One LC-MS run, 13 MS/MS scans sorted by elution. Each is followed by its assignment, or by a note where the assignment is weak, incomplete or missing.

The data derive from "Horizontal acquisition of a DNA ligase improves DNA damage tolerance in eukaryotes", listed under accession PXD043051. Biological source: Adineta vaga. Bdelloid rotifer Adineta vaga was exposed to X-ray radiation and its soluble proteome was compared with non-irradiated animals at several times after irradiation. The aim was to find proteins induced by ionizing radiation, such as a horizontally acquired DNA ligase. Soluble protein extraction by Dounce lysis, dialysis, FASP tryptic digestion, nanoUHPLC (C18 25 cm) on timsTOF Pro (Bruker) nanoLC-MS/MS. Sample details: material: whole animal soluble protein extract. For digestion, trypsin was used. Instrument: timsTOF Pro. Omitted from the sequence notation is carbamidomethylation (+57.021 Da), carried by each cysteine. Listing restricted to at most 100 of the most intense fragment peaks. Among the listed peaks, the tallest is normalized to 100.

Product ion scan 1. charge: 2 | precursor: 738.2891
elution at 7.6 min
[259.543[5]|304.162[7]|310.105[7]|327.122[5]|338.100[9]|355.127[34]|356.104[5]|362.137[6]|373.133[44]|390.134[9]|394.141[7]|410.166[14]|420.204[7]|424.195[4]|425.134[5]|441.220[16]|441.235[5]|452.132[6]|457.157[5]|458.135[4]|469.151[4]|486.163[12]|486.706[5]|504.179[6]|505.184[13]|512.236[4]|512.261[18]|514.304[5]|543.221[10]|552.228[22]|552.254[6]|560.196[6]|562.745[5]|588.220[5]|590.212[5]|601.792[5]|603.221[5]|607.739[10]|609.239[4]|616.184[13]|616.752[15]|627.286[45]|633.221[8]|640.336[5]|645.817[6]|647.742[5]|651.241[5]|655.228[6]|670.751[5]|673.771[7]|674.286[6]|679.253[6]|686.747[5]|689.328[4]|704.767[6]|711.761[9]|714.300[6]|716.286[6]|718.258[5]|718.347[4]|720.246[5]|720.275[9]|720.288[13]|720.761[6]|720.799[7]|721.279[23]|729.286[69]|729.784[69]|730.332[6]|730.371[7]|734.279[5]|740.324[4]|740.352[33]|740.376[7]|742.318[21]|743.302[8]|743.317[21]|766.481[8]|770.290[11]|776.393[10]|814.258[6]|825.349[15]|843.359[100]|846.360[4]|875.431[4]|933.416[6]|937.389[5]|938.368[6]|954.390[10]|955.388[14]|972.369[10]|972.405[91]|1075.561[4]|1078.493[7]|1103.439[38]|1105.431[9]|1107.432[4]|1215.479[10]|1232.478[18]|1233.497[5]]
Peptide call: ENEMETDDAHER
Estimated confidence: very high
Mass error: +0.4 ppm | Intensity explained: 61% | Bonds covered: 11 of 11
What each peak is: 304.162 [y2], 441.220 [y3], 512.261 [y4], 627.286 [y5], 742.318 [y6], 843.359 [y7], 972.405 [y8], 486.706 [y8^2], 1103.439 [y9], 552.228 [y9^2], 1232.478 [y10], 616.752 [y10^2], 673.771 [y11^2], 373.133 [b3], 504.179 [b4], 633.221 [b5], 734.279 [b6], 651.241 [b11^2], 424.195 [y3-17], 825.349 [y7-18], 954.390 [y8-18], 955.388 [y8-17], 543.221 [y9-18^2], 1215.479 [y10-17], 607.739 [y10-18^2], 355.127 [b3-18], 356.104 [b3-17], 486.163 [b4-18], 616.184 [b5-17], 729.286 [precursor-18^2], 729.784 [precursor-17^2], 362.137 [internal MET], 390.134 [internal EME]

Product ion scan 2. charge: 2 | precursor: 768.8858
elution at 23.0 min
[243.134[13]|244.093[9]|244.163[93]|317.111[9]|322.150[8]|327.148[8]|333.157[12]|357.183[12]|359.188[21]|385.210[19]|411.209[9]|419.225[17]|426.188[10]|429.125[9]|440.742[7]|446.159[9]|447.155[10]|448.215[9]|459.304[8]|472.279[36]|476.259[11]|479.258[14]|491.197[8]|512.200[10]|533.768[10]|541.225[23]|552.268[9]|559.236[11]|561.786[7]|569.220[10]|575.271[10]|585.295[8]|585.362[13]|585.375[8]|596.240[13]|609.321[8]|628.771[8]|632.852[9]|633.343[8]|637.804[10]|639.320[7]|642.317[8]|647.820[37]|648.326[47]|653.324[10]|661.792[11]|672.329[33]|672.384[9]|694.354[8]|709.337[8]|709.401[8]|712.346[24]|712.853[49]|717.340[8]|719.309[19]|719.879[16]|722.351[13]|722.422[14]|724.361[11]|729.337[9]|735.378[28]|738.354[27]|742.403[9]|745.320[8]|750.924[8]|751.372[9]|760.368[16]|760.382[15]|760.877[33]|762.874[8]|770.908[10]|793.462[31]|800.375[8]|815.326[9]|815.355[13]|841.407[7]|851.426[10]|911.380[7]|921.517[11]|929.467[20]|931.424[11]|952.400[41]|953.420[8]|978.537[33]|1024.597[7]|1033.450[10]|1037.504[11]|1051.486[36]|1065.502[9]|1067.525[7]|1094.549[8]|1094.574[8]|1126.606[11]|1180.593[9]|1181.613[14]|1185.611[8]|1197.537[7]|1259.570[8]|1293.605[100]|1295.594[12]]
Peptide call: IENSDGQAHIIDPK
Estimated confidence: very high
Mass error: -0.6 ppm | Intensity explained: 41% | Bonds covered: 11 of 13
What each peak is: 244.163 [y2], 359.188 [y3], 472.279 [y4], 585.362 [y5], 722.422 [y6], 793.462 [y7], 921.517 [y8], 978.537 [y9], 1180.593 [y11], 647.820 [y12^2], 712.346 [y13^2], 243.134 [b2], 357.183 [b3], 559.236 [b5], 815.355 [b8], 952.400 [b9], 1065.502 [b10], 1293.605 [b12], 639.320 [y12-17^2], 541.225 [b5-18], 1037.504 [a10], 760.368 [precursor-17^2], 317.111 [internal NSD], 648.326 [y12^2 iso1]

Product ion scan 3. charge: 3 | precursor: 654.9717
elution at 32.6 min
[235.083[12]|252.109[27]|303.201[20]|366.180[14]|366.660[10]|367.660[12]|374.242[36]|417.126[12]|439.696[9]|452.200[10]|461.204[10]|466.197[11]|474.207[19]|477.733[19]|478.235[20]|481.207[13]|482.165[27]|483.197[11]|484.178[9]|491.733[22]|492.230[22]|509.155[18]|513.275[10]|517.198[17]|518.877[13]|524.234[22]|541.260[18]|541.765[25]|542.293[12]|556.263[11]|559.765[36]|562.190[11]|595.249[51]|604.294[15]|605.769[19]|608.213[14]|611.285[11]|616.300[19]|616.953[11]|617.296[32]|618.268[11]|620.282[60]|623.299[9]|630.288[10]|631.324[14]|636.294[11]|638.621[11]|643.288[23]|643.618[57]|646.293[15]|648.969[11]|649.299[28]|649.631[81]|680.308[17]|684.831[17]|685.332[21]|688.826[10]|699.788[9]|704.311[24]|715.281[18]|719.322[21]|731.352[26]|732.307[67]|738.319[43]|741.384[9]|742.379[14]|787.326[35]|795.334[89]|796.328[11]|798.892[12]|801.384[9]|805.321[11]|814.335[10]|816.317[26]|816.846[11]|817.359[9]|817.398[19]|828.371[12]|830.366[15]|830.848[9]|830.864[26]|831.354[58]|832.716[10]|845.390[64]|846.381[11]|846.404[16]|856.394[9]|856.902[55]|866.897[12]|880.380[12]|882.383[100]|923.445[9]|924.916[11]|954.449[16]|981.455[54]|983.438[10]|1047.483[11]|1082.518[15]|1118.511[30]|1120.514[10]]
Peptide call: NHDDLHLHVYDDDAVGK
Estimated confidence: very high
Mass error: +3.3 ppm | Intensity explained: 47% | Bonds covered: 14 of 16
What each peak is: 303.201 [y3], 374.242 [y4], 604.294 [y6], 719.322 [y7], 882.383 [y8], 981.455 [y9], 1118.511 [y10], 559.765 [y10^2], 616.300 [y11^2], 684.831 [y12^2], 741.384 [y13^2], 798.892 [y14^2], 856.394 [y15^2], 924.916 [y16^2], 616.953 [y16^3], 252.109 [b2], 482.165 [b4], 595.249 [b5], 732.307 [b6], 366.660 [b6^2], 845.390 [b7], 491.733 [b8^2], 541.260 [b9^2], 680.308 [b11^2], 795.334 [b13^2], 830.848 [b14^2], 880.380 [b15^2], 235.083 [b2-17], 715.281 [b6-17], 828.371 [b7-17], 704.311 [a6], 817.398 [a7], 648.969 [precursor-18^3], 649.299 [precursor-17^3], 366.180 [internal DLH], 417.126 [internal DDDA], 481.207 [internal HDDL], 509.155 [internal YDDD], 685.332 [y12^2 iso1]

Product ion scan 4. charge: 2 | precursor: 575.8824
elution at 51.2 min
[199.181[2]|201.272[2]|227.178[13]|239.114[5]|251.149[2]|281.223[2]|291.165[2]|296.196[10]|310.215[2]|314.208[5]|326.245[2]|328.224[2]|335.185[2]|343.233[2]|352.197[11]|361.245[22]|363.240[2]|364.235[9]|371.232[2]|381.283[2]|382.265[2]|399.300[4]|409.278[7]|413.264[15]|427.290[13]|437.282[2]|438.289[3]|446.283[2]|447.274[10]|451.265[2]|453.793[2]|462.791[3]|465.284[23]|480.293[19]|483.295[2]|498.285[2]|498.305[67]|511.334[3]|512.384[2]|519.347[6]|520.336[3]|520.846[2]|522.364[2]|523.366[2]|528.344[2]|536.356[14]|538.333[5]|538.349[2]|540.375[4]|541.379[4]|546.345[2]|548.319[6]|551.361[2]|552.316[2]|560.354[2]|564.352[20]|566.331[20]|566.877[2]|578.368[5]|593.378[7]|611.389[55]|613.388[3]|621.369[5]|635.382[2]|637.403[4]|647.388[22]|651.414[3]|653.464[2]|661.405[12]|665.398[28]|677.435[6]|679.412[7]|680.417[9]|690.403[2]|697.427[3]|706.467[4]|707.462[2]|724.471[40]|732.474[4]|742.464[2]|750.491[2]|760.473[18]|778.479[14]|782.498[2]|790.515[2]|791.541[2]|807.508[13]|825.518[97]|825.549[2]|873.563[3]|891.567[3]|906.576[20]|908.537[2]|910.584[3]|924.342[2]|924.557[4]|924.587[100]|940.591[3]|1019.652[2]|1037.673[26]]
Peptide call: ILVTLIHTLK
Estimated confidence: very high
Mass error: +1.5 ppm | Intensity explained: 68% | Bonds covered: 8 of 9
What each peak is: 361.245 [y3], 498.305 [y4], 611.389 [y5], 724.471 [y6], 825.518 [y7], 413.264 [y7^2], 924.587 [y8], 462.791 [y8^2], 1037.673 [y9], 519.347 [y9^2], 227.178 [b2], 326.245 [b3], 427.290 [b4], 540.375 [b5], 653.464 [b6], 790.515 [b7], 891.567 [b8], 446.283 [b8^2], 343.233 [y3-18], 480.293 [y4-18], 593.378 [y5-18], 706.467 [y6-18], 807.508 [y7-18], 906.576 [y8-18], 453.793 [y8-18^2], 1019.652 [y9-18], 409.278 [b4-18], 522.364 [b5-18], 873.563 [b8-18], 437.282 [b8-18^2], 199.181 [a2], 399.300 [a4], 512.384 [a5], 566.877 [precursor-18^2], 239.114 [internal HT], 251.149 [internal IH], 296.196 [internal LVT-18], 310.215 [internal TLI-18], 314.208 [internal LVT], 328.224 [internal TLI], 352.197 [internal IHT], 364.235 [internal LIH], 465.284 [internal TLIH]

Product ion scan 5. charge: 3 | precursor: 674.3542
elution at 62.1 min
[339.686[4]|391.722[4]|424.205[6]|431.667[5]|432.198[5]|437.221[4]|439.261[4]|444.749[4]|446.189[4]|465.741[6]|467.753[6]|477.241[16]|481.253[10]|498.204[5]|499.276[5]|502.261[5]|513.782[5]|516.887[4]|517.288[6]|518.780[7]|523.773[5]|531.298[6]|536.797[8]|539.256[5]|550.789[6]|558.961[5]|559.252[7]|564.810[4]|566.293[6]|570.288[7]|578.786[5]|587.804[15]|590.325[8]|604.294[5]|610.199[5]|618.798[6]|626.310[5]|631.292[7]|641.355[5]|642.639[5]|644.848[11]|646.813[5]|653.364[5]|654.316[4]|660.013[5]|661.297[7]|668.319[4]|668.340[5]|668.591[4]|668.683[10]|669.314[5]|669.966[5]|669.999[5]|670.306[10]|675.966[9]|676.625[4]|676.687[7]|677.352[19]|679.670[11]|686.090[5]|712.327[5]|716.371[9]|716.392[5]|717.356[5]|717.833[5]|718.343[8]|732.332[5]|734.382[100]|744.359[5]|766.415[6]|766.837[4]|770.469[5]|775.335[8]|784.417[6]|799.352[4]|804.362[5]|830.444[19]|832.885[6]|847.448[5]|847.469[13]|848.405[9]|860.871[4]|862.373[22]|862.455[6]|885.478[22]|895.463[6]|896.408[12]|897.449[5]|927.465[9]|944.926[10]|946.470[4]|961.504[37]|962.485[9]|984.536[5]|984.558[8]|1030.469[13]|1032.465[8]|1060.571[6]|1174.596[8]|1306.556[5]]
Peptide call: LTKNEMLMVNIGSLSTGGR
Estimated confidence: very high
Mass error: -1.9 ppm | Intensity explained: 36% | Bonds covered: 10 of 18
What each peak is: 477.241 [y5], 590.325 [y6], 677.352 [y7], 734.382 [y8], 847.469 [y9], 717.356 [b6], 830.444 [b7], 961.504 [b8], 481.253 [b8^2], 1060.571 [b9], 1174.596 [b10], 587.804 [b10^2], 716.371 [b13^2], 895.463 [b17^2], 439.261 [b4-18], 578.786 [b10-18^2], 668.340 [precursor-18^3], 668.683 [precursor-17^3]

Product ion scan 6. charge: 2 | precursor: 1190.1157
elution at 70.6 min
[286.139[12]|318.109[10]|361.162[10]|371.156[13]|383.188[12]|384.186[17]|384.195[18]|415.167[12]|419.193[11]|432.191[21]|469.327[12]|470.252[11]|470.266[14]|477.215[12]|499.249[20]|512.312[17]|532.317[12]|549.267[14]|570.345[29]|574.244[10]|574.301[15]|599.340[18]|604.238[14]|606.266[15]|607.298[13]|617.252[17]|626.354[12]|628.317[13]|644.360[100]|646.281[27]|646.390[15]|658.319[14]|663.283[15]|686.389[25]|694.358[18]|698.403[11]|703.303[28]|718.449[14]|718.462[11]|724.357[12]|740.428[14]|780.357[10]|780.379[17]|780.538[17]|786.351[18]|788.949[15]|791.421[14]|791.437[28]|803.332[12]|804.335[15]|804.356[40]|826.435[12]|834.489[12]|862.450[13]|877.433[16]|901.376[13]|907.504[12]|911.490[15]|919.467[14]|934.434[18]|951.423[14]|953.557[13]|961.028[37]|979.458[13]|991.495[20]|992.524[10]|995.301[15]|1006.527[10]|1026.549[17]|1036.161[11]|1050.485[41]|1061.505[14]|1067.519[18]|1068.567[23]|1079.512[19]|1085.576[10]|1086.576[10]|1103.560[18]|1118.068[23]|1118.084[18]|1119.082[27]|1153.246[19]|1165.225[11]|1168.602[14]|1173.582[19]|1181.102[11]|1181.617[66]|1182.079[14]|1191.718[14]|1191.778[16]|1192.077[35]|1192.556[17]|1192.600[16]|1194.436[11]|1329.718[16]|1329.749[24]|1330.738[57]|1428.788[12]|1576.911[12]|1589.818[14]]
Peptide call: AAGEM[+15.9949]VAGTFVPIKEAFPTEAVK
Estimated confidence: very high
Mass error: -1.0 ppm | Intensity explained: 28% | Bonds covered: 11 of 22
What each peak is: 644.360 [y6], 791.437 [y7], 862.450 [y8], 991.495 [y9], 1329.749 [y12], 1428.788 [y13], 1119.082 [y21^2], 646.281 [b7], 703.303 [b8], 804.356 [b9], 951.423 [b10], 1050.485 [b11], 1067.519 [b21^2], 626.354 [y6-18], 786.351 [b9-18], 1181.102 [precursor-18^2], 1181.617 [precursor-17^2]

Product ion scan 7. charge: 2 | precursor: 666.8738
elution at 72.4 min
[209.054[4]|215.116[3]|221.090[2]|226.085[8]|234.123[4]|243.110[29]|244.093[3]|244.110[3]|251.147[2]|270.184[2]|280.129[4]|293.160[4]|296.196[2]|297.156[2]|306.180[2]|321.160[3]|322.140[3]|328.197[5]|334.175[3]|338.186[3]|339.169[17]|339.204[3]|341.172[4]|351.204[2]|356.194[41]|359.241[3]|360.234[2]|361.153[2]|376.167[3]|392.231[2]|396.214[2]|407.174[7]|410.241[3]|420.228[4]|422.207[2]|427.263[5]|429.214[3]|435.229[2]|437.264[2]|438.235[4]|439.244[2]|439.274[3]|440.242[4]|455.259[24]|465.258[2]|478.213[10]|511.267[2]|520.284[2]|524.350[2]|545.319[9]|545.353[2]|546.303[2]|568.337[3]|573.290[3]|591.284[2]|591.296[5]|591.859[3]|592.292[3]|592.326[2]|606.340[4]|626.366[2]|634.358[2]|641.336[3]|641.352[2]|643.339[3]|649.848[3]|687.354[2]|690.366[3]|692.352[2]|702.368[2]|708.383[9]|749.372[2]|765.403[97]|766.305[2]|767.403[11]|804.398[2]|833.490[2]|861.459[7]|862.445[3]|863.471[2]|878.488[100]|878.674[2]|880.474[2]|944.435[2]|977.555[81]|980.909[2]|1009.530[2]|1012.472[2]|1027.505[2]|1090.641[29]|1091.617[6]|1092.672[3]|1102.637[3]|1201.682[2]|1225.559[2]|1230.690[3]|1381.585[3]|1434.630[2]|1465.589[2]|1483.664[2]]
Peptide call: NQLVLGYWAIR
Estimated confidence: high
Competing matches: NQLVLGYWALR [very low]
I/L variants: identical fragment masses.
Mass error: -1.5 ppm | Intensity explained: 70% | Bonds covered: 7 of 10
What each peak is (top candidate): 359.241 [y3], 545.319 [y4], 708.383 [y5], 765.403 [y6], 878.488 [y7], 977.555 [y8], 1090.641 [y9], 243.110 [b2], 356.194 [b3], 455.259 [b4], 861.459 [y7-17], 1201.682 [y10-17], 226.085 [b2-17], 338.186 [b3-18], 339.169 [b3-17], 438.235 [b4-17], 215.116 [a2], 328.197 [a3], 427.263 [a4], 221.090 [internal GY], 270.184 [internal VLG], 334.175 [internal LGY], 407.174 [internal GYW]

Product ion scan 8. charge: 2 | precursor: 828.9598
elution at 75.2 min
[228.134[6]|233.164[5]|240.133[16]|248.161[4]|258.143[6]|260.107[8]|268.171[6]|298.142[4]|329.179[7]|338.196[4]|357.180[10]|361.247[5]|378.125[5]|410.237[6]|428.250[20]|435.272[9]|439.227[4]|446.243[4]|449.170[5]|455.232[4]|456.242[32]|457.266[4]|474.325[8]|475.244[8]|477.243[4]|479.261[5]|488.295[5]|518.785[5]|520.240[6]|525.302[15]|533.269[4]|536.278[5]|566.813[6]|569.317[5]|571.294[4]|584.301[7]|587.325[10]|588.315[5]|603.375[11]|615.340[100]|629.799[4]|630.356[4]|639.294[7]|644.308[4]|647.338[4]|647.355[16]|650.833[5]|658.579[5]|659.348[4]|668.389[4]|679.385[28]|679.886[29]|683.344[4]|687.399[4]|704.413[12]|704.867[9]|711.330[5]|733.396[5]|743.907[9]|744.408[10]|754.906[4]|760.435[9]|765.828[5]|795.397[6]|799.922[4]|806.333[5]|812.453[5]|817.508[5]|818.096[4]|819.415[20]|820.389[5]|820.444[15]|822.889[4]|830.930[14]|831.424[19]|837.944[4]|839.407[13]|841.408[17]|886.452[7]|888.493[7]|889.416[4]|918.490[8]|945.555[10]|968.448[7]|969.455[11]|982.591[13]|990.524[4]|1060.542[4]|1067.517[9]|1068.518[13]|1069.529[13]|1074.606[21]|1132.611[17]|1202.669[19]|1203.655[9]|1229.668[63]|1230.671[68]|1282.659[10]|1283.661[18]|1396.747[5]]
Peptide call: GIEKPPFQLPDFIR
Estimated confidence: very high
Mass error: +0.9 ppm | Intensity explained: 41% | Bonds covered: 8 of 13
What each peak is: 435.272 [y3], 647.355 [y5], 760.435 [y6], 888.493 [y7], 1132.611 [y9], 566.813 [y9^2], 1229.668 [y10], 615.340 [y10^2], 679.385 [y11^2], 743.907 [y12^2], 428.250 [b4], 525.302 [b5], 533.269 [y4-17], 410.237 [b4-18], 733.396 [b13-17^2], 820.444 [precursor-17^2], 679.886 [y11^2 iso1], 744.408 [y12^2 iso1], 1230.671 [y10 iso1]

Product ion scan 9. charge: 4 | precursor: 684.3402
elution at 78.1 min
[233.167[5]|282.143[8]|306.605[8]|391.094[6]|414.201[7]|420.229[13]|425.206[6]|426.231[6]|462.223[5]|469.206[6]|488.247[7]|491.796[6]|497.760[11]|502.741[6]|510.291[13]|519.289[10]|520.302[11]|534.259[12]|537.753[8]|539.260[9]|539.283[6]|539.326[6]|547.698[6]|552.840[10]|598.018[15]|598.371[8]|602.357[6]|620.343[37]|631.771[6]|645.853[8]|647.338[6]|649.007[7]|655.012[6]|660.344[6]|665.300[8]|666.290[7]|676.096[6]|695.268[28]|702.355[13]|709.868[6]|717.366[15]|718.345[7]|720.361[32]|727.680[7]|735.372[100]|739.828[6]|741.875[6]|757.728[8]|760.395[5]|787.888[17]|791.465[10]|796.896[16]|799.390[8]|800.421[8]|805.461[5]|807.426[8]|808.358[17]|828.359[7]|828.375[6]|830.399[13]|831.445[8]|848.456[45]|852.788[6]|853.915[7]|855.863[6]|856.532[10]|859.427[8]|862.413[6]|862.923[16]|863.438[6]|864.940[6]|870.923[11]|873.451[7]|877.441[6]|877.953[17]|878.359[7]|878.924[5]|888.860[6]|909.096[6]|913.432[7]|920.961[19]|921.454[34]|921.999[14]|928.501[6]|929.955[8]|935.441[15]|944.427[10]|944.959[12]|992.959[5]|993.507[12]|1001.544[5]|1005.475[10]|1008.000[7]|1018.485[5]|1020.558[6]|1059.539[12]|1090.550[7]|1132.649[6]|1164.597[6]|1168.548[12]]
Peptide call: EVAEKYPEIKFEEMYLDTVCLK
Estimated confidence: high
Mass error: +1.3 ppm | Intensity explained: 37% | Bonds covered: 9 of 21
What each peak is: 420.229 [y3], 519.289 [y4], 620.343 [y5], 735.372 [y6], 848.456 [y7], 1008.000 [y16^2], 720.361 [b6], 1059.539 [b9], 796.896 [b13^2], 862.413 [b14^2], 717.366 [y6-18], 718.345 [y6-17], 993.507 [y8-18], 282.143 [b3-18], 539.283 [b5-18], 702.355 [b6-18], 799.390 [b7-18], 787.888 [b13-18^2], 853.915 [b14-17^2], 935.441 [b15-17^2], 534.259 [internal KFEE]

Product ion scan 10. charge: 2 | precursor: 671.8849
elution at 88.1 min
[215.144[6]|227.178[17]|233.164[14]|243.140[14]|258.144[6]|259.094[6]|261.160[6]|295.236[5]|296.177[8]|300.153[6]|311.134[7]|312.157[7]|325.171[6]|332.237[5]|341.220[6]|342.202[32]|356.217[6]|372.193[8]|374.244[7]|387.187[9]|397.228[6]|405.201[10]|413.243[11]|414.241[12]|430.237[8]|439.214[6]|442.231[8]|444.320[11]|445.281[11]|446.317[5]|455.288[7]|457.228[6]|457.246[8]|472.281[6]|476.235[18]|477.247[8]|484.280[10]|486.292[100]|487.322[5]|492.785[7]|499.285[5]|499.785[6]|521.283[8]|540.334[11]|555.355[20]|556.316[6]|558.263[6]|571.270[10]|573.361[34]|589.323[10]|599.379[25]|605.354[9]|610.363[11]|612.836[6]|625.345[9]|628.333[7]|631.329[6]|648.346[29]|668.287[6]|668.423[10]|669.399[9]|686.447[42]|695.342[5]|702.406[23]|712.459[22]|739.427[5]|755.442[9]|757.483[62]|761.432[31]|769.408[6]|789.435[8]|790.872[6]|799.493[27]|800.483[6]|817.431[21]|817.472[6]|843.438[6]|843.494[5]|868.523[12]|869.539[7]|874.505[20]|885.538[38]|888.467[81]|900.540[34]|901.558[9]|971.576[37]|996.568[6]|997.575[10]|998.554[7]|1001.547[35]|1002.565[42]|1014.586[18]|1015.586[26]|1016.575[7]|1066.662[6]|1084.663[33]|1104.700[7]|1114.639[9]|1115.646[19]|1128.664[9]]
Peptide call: DILIADLIAEEK
Estimated confidence: high
Mass error: +12.0 ppm | Intensity explained: 18% | Bonds covered: 8 of 11
What each peak is: 405.201 [y3], 476.235 [y4], 589.323 [y5], 702.406 [y6], 817.431 [y7], 888.467 [y8], 1001.547 [y9], 1114.639 [y10], 342.202 [b3], 455.288 [b4], 258.144 [y2-18], 387.187 [y3-18], 605.354 [y11-18^2]
Further peaks fit a co-eluting peptide: VDIEQAIELIAK (2+), giving 444.320 [y4], 457.228 [b4], 573.361 [y5], 686.447 [y6], 757.483 [y7], 769.408 [b7], 885.538 [y8], 1014.586 [y9]

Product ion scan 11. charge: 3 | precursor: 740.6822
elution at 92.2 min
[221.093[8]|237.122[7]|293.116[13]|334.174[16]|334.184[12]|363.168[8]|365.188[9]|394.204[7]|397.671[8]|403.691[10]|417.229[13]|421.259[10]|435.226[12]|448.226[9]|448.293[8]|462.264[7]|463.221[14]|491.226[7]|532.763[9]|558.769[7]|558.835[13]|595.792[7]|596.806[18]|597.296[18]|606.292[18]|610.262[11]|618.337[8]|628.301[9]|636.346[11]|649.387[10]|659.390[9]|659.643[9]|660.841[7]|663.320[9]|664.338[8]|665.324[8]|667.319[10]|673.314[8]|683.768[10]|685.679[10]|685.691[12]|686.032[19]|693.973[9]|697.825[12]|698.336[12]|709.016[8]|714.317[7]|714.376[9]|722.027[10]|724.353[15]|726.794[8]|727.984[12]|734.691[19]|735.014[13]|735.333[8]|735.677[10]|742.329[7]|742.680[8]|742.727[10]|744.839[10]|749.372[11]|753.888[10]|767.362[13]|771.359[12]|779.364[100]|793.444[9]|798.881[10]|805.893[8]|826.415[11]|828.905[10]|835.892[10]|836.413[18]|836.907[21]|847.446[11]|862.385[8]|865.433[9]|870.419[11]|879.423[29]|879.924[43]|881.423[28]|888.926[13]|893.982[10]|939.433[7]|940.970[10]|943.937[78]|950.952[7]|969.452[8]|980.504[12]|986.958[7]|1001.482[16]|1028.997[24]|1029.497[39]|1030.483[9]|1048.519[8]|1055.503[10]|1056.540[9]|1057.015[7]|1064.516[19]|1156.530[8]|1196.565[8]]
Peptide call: YGIESIYQAMTHFACLSTK
Estimated confidence: high
Mass error: -6.5 ppm | Intensity explained: 38% | Bonds covered: 9 of 18
What each peak is: 826.415 [y7], 1064.516 [y9], 532.763 [y9^2], 779.364 [y13^2], 879.423 [y15^2], 943.937 [y16^2], 1028.997 [y18^2], 221.093 [b2], 334.174 [b3], 463.221 [b4], 1156.530 [b10], 697.825 [b12^2], 771.359 [b13^2], 986.958 [b17^2], 870.419 [y15-18^2], 435.226 [a4], 734.691 [precursor-18^3], 735.014 [precursor-17^3], 363.168 [internal YQA], 879.924 [y15^2 iso1], 1029.497 [y18^2 iso1]

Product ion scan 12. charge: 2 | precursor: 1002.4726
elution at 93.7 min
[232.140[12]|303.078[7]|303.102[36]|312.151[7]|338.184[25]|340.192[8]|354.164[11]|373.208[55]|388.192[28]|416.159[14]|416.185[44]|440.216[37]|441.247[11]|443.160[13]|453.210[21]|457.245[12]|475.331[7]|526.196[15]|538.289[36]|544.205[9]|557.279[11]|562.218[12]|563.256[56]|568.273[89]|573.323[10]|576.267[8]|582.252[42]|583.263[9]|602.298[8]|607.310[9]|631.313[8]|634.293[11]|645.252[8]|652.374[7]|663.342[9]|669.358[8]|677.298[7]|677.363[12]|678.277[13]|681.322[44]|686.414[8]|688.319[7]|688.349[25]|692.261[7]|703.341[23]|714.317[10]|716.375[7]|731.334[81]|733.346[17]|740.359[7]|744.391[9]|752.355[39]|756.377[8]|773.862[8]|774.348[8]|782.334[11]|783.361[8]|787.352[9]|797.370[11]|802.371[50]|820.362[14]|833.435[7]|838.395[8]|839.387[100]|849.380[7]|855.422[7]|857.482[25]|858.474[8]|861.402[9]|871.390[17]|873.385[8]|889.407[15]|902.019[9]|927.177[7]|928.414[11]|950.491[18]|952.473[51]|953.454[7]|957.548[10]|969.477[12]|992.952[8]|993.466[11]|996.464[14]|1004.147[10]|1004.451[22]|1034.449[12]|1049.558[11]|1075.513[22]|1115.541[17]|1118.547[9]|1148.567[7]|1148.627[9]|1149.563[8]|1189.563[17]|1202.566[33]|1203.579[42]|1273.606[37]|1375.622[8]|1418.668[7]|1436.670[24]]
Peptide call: [-17.0265]-QSLQQYASYLSAVEDYR
Estimated confidence: very high
Mass error: +1.7 ppm | Intensity explained: 47% | Bonds covered: 13 of 16
What each peak is: 338.184 [y2], 453.210 [y3], 582.252 [y4], 681.322 [y5], 752.355 [y6], 839.387 [y7], 952.473 [y8], 1115.541 [y9], 1202.566 [y10], 1273.606 [y11], 1436.670 [y12], 312.151 [b3], 440.216 [b4], 568.273 [b5], 731.334 [b6], 802.371 [b7], 889.407 [b8], 1418.668 [y12-18], 773.862 [y13-18^2], 774.348 [y13-17^2], 838.395 [y14-17^2], 714.317 [b6-17], 871.390 [b8-18], 1034.449 [b9-18], 703.341 [a6], 993.466 [precursor-18^2], 1203.579 [y10 iso1]
Further peaks fit a co-eluting peptide: IPEYLQIVVTTANSLSTR (2+), giving 744.391 [b6], 857.482 [b7], 950.491 [y9], 1049.558 [y10], 1148.627 [y11]

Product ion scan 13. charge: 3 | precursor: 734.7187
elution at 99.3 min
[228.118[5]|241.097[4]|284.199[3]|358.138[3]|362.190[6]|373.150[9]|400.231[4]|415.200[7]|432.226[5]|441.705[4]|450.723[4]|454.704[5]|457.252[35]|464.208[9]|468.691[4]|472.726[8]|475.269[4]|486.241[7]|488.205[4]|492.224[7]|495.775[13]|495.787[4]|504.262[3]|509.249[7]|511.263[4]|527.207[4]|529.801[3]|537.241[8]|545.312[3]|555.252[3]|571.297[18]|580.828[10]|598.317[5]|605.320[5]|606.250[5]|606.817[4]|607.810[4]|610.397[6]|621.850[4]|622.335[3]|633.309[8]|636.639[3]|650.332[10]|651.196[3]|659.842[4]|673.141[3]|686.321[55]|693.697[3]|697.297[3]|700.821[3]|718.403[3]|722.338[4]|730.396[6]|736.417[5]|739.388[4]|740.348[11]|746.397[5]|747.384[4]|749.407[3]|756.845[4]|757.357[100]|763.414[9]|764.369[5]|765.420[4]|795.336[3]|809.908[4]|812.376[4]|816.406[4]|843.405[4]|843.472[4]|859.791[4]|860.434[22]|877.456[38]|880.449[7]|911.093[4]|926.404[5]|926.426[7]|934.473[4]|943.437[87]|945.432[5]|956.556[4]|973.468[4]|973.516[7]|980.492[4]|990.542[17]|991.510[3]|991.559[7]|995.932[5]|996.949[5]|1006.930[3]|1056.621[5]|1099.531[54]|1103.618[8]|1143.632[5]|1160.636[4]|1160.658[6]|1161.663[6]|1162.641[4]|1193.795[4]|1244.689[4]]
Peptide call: FAGNFLINLLGVWADNGPQR
Estimated confidence: low
Competing matches: FAGNFIINLLGVWADNGPQR [low]
I/L variants: identical fragment masses.
What each peak is (top candidate): 400.231 [y3], 457.252 [y4], 571.297 [y5], 686.321 [y6], 757.357 [y7], 943.437 [y8], 1099.531 [y10], 606.817 [y11^2], 537.241 [b5], 650.332 [b6], 763.414 [b7], 877.456 [b8], 990.542 [b9], 1103.618 [b10], 1160.636 [b11], 926.404 [y8-17], 373.150 [b4-17], 633.309 [b6-17], 746.397 [b7-17], 860.434 [b8-17], 973.516 [b9-17], 1143.632 [b11-17], 509.249 [a5], 622.335 [a6], 284.199 [internal LLG], 358.138 [internal ADNG], 432.226 [internal GNFL]